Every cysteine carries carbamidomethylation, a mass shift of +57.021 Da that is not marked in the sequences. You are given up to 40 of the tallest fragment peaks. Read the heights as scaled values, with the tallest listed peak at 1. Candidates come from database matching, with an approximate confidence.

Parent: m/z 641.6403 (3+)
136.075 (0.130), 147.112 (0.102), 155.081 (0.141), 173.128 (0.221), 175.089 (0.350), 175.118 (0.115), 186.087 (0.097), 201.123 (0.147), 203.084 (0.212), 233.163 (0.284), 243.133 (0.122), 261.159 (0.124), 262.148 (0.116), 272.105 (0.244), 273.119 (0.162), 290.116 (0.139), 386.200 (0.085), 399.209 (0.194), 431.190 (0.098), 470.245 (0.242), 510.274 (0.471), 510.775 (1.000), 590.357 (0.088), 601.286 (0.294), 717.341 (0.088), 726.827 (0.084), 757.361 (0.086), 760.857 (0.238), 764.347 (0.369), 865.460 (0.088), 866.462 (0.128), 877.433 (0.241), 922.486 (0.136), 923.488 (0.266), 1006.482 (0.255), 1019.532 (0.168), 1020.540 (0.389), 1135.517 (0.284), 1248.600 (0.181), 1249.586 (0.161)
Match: MASISGQLEELYMAHSR
Probability correct: 0.99
Modifications: none
Chemical formula: C81H131N23O27S2
Calculated mass: 1921.9026 Da
Intensity explained: 54%
Precursor neutral mass: 1921.899 Da
Annotated peaks: 136.075 is imm Y | 173.128 is internal SI-CO | 175.089 is a2 | 175.118 is y1 | 186.087 is internal GQ | 201.123 is internal SI | 203.084 is b2 | 243.133 is internal LE | 262.148 is y2 | 272.105 is b3-H2O | 273.119 is internal SGQ | 290.116 is b3 | 386.200 is internal ISGQ | 399.209 is y3 | 470.245 is y4 | 601.286 is y5 | 717.341 is y12^2 | 760.857 is y13^2 | 764.347 is y6 | 877.433 is y7 | 1006.482 is y8 | 1135.517 is y9 | 1248.600 is y10

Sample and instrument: Organism(s): Homo sapiens. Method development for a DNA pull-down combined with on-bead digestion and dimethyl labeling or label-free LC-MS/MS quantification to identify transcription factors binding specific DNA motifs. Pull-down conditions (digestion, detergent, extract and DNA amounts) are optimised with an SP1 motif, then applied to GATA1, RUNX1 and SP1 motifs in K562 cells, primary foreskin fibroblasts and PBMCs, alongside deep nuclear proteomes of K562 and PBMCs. Recorded for this sample: strain: K562; treatment: none (nuclear proteome); extract: nuclear extract, FASP digest; method: label-free, SAX fractionation; fraction: SAX pH 4. Tandem mass spectra were obtained by HCD.